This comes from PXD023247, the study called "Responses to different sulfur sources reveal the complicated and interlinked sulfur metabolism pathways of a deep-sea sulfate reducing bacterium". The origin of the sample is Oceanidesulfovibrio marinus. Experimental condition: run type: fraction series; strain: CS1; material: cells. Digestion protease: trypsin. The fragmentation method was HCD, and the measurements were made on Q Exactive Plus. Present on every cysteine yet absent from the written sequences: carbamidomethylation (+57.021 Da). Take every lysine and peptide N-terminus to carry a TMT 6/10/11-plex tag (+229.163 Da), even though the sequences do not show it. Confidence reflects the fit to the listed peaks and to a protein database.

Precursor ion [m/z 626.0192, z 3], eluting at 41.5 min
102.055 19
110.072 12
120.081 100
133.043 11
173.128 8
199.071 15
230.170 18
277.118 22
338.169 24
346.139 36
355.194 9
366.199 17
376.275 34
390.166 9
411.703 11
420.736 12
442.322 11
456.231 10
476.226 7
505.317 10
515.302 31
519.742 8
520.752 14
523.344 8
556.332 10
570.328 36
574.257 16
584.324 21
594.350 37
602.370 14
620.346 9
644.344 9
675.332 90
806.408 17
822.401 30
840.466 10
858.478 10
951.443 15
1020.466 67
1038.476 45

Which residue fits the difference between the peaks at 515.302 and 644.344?
Gap 129.042: glutamate (E), residue mass 129.043.

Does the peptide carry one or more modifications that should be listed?
The answer is yes: deamidation on N1.

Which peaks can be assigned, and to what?
376.275 [y1 +K], 505.317 [y2 +E], 620.346 [y3 +D], 806.408 [y5 +GE], 515.302 [b3 +N(+0.98)VA], 644.344 [b4 +E], 858.478 [b6 +IT], 840.466 [b6-H2O], 102.055 [E immonium], 230.170 [whole tag]

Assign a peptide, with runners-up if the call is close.
N(+0.98)VAEITIVGEDEK
Est. probability: 98%

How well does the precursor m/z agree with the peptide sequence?
The calculated value is m/z 626.0154, and the resulting error is +6.1 ppm.

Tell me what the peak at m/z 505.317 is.
The signal at m/z 505.317 is annotated y2: the last 2 residues (EK), charge 1+.

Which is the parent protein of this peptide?
Phosphate acetyltransferase (E8L03_10970, A0ABX6NIH9), residues 414 to 426; the same sequence is also encoded elsewhere (other genes: 1).